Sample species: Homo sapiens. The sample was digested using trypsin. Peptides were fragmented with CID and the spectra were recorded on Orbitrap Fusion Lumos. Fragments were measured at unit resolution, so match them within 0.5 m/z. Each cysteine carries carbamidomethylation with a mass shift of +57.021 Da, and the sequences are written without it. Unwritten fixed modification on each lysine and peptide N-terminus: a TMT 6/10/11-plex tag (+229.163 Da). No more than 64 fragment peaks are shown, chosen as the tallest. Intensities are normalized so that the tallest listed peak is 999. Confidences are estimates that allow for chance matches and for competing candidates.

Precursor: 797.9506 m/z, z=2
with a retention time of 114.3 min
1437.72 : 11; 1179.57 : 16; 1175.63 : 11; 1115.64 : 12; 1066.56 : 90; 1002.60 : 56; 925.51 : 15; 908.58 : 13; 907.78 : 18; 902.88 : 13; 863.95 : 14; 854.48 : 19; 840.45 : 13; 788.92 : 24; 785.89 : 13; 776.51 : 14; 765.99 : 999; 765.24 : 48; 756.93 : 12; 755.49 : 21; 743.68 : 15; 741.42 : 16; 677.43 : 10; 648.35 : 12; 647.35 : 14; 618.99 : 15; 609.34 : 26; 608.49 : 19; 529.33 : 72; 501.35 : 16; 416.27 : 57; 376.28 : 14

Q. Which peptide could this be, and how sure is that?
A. GEIPEVAFM[+15.9949]K [high]

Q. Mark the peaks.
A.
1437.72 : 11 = ?; 1179.57 : 16 = ?; 1175.63 : 11 = ?; 1115.64 : 12 = ?; 1066.56 : 90 = y7; 1002.60 : 56 = ?; 925.51 : 15 = b7; 908.58 : 13 = ?; 907.78 : 18 = ?; 902.88 : 13 = ?; 863.95 : 14 = ?; 854.48 : 19 = b6; 840.45 : 13 = ?; 788.92 : 24 = parent-H2O++; 785.89 : 13 = ?; 776.51 : 14 = ?; 765.99 : 999 = ?; 765.24 : 48 = ?; 756.93 : 12 = ?; 755.49 : 21 = b5; 743.68 : 15 = ?; 741.42 : 16 = y4; 677.43 : 10 = ?; 648.35 : 12 = ?; 647.35 : 14 = ?; 618.99 : 15 = ?; 609.34 : 26 = b4-NH3; 608.49 : 19 = ?; 529.33 : 72 = b3; 501.35 : 16 = a3; 416.27 : 57 = b2; 376.28 : 14 = y1

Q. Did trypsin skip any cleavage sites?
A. None present.

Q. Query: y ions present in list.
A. y1, y4 and y7.